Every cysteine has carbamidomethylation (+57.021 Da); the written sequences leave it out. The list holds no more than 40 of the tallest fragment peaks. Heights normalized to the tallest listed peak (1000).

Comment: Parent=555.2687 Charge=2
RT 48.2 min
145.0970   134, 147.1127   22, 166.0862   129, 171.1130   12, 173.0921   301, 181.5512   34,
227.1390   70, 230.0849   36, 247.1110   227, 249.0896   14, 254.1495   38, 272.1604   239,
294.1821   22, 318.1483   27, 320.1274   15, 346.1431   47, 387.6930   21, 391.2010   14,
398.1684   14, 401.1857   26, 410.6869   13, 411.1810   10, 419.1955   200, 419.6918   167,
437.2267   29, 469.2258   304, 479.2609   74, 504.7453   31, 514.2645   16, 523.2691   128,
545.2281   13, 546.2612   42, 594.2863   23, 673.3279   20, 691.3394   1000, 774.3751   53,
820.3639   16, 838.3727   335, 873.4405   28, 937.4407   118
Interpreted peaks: 147.11 y1 +K, 294.18 y2 +F, 479.26 y4 +GQ, 594.29 y5 +D, 691.34 y6 +P, 838.37 y7 +M[+15.9949], 419.69 y7²⁺, 937.44 y8 +V, 469.23 y8²⁺, 504.75 y9²⁺ +A, 173.09 b2 +TA, 272.16 b3 +V, 419.20 b4 +M[+15.9949], 673.33 y6-H2O, 774.38 y7-CH4SO, 820.36 y7-H2O, 387.69 y7-CH4SO²⁺, 410.69 y7-H2O²⁺, 411.18 y7-NH3²⁺, 873.44 y8-CH4SO, 437.23 y8-CH4SO²⁺, 254.15 b3-H2O, 401.19 b4-H2O, 145.10 a2, 391.20 a4, 523.27 precursor-CH4SO²⁺, 546.26 precursor-H2O²⁺, 171.11 int. AV, 247.11 int. VM[+15.9949], 318.15 int. AVM[+15.9949], 398.17 int. PDGQ
Best hit: TAVM[+15.9949]PDGQFK [almost certain]
Theoretical neutral mass: 1108.5223 Da
Precursor error: +0.5 ppm
Intensity explained: 91%
Bonds covered: 8 of 9
Species: Mus musculus
Termini: one end was not made by the enzyme

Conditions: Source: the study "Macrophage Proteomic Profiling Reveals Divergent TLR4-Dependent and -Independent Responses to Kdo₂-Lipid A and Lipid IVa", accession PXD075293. Sample species: Mus musculus. Recorded for this sample: strain: immortalized bone-marrow-derived macrophages (iBMDM); material: cells; genotype: wild type; treatment: Pam3CSK4 priming then transfected Kdo2-lipid A (double stimulation); time: 6 h priming then 24 h transfection. Enzymatic digestion was performed using trypsin. Mass spectrometer LTQ Orbitrap Elite, fragmentation HCD.